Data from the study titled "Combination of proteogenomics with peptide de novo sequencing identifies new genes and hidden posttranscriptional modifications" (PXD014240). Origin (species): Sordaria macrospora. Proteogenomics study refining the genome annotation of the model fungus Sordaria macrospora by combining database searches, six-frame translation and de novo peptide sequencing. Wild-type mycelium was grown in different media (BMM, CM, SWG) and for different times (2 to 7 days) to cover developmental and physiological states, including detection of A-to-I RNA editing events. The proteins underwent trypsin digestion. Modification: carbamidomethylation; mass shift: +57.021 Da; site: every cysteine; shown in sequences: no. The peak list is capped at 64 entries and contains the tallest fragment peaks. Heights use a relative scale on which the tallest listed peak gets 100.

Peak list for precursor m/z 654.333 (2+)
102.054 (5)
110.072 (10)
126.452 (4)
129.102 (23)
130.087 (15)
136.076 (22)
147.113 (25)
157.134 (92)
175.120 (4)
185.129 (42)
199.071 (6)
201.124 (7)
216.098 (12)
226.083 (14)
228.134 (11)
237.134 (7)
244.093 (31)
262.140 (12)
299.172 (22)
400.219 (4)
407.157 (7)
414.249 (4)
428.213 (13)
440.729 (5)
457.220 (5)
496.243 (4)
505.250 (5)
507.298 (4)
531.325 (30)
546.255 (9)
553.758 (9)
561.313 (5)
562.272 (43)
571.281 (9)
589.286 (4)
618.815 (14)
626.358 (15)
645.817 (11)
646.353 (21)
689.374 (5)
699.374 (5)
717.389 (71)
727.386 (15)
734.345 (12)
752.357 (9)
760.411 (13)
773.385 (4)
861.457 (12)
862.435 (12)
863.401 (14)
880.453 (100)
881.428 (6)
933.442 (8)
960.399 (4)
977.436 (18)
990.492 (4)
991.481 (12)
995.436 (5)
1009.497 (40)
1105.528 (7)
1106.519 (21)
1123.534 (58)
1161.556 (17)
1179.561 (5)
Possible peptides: {"ALNEYADRLDK": "99%"}
Modified residues: none
Formula: C56H90N16O20
Calculated mass: 1306.6517 Da
Explained intensity: 80%
Bonds covered: 10 of 10
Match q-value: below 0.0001
Source protein: Iron-sulfur cluster biogenesis chaperone, mitochondrial (SMACR_03781, A0A8S8ZHR6)
Measured neutral mass: 1306.651 Da
Stretches of unproven order: none
Peak labels:
  102.054 E immonium
  129.102 y1-H2O
  130.087 y1-NH3
  136.076 Y immonium
  147.113 y1
  157.134 a2
  185.129 b2
  216.098 internal-NE-CO
  226.083 internal-NE-H2O
  228.134 internal-LN
  244.093 internal-NE
  262.140 y2
  299.172 b3
  400.219 a4
  407.157 internal-NEY
  428.213 b4
  440.729 y7++
  496.243 y8-H2O++
  505.250 y8++
  531.325 y4
  553.758 y9-NH3++
  562.272 y9++
  618.815 y10++
  645.817 p-NH3++
  646.353 y5
  699.374 y6-H2O
  717.389 y6
  862.435 y7-H2O
  880.453 y7
  933.442 b8
  991.481 y8-H2O
  1009.497 y8
  1105.528 y9-H2O
  1106.519 y9-NH3
  1123.534 y9
  1161.556 b10